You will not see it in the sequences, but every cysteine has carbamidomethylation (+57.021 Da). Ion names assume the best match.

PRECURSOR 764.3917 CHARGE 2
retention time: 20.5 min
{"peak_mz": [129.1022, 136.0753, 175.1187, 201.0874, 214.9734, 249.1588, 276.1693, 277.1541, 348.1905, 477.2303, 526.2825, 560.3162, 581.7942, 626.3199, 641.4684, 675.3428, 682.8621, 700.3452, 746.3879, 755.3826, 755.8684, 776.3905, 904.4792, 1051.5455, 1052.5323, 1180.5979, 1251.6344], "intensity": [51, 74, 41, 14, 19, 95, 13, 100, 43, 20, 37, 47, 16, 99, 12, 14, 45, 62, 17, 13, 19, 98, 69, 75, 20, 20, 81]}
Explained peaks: 560.3162: y4, 675.3428: y5 +D, 776.3905: y6 +T, 904.4792: y7 +K, 1051.5455: y8 +F, 526.2825: y8^2+, 1180.5979: y9 +E, 1251.6344: y10 +A, 626.3199: y10^2+, 682.8621: y11^2+ +L, 277.1541: b2 +YL, 348.1905: b3 +A, 477.2303: b4 +E, 129.1022: y1-H2O, 581.7942: y9-H2O^2+, 249.1588: a2, 755.3826: parent-H2O^2+, 201.0874: internal AE, 276.1693: internal FK, 136.0753: Y immonium
Peptide: YLAEFKTDQERK
Reliability: high, 99%
Alternatives: -
Modified residues: none
Elemental formula: C68H106N18O22
Precursor mass error: -2.7 ppm
Matched intensity: 84%

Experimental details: Digestion protease: trypsin. Instrument | Q Exactive HF.